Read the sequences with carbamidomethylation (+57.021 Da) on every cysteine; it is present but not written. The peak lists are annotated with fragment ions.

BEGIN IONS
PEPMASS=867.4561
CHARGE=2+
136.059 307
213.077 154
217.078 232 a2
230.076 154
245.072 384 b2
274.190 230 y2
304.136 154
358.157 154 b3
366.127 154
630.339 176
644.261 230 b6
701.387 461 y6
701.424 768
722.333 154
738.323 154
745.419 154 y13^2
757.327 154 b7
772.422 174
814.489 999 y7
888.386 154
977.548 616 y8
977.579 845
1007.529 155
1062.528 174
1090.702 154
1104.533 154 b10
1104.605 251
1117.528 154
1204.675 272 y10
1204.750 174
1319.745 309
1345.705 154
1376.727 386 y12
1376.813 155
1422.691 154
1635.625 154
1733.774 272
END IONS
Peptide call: DELGDNLYIAQLDVR - very strong, 99%
Modified residues: none
Formula: C75H120N20O27
Error: +19.9 ppm
Backbone bonds with an ion: 9 of 14
From protein: NADP-dependent 3-hydroxy acid dehydrogenase YdfG (ydfG, Q8X505)
Protein positions: 42-56
Neutral mass: 1732.898 Da
Order taken from the database: D1-E2, G4-D5, Q11-D13, V14-R15

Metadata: The biological material was derived from Escherichia coli. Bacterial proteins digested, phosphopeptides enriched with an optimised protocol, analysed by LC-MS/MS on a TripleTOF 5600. Sample details: extract: phosphopeptide enrichment. Protein cleavage by trypsin. Instrument: TripleTOF 5600.